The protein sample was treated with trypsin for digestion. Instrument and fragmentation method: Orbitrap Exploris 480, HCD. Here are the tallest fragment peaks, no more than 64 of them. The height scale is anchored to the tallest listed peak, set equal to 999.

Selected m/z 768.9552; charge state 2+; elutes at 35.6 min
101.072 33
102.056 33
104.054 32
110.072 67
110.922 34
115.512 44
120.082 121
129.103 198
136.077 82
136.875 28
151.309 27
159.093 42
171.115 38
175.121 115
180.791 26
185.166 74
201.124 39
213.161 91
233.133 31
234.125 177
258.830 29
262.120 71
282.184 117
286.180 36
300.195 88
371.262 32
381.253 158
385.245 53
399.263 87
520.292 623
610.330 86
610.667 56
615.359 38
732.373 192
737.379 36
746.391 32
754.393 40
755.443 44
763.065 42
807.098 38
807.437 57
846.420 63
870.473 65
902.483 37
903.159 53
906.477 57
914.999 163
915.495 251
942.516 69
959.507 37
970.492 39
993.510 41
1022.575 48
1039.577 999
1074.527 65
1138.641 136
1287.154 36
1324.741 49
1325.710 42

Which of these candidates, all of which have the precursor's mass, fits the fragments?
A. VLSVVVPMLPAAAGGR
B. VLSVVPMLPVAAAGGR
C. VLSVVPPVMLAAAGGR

C fits best.

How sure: 99%
Labelled peaks: 175.121 = y1; 615.359 = y7; 746.391 = y8; 942.516 = y10; 1039.577 = y11; 520.292 = y11++; 1138.641 = y12; 1324.741 = y14; 213.161 = b2; 300.195 = b3; 399.263 = b4; 282.184 = b3-H2O; 381.253 = b4-H2O; 185.166 = a2; 201.124 = internal LS; 286.180 = internal SVV; 104.054 = Imm-M